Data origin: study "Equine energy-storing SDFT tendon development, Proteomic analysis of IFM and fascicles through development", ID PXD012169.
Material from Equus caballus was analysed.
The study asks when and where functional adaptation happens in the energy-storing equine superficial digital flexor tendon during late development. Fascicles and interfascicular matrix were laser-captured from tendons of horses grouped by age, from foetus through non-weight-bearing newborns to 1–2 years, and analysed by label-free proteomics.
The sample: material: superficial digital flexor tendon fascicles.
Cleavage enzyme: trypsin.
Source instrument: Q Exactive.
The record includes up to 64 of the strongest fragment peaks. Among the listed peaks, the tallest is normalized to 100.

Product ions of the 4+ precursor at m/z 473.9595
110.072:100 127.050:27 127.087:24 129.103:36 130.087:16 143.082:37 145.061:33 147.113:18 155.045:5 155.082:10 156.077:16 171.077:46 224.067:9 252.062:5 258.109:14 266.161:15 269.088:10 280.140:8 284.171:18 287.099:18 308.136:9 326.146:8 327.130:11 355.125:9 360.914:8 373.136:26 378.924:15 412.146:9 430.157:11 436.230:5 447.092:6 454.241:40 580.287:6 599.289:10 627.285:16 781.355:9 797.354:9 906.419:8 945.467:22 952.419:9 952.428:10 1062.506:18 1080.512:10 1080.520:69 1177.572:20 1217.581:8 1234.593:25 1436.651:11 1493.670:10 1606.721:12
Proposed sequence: DGNP(ox)GSDGPP(ox)GRDGQP(ox)GHK
Assignment confidence: medium
Assigned peaks: 147.11 y1, 284.17 y2, 454.24 y4, 1080.52 y10, 1177.57 y11, 1234.59 y12, 1436.65 y14, 1493.67 y15, 1606.72 y16, 287.10 b3, 129.10 y1-H2O, 130.09 y1-NH3, 266.16 y2-H2O, 436.23 y4-H2O, 1062.51 y10-H2O, 580.29 y11-H2O²⁺, 155.05 b2-H2O, 269.09 b3-H2O, 145.06 a2, 127.09 int. GP-CO, 143.08 int. P(ox)G-CO, 155.08 int. GP, 171.08 int. P(ox)G, 258.11 int. P(ox)GS, 308.14 int. P(ox)GH, 373.14 int. P(ox)GSD, 430.16 int. P(ox)GSDG, 627.29 int. P(ox)GRDGQ, 110.07 H immonium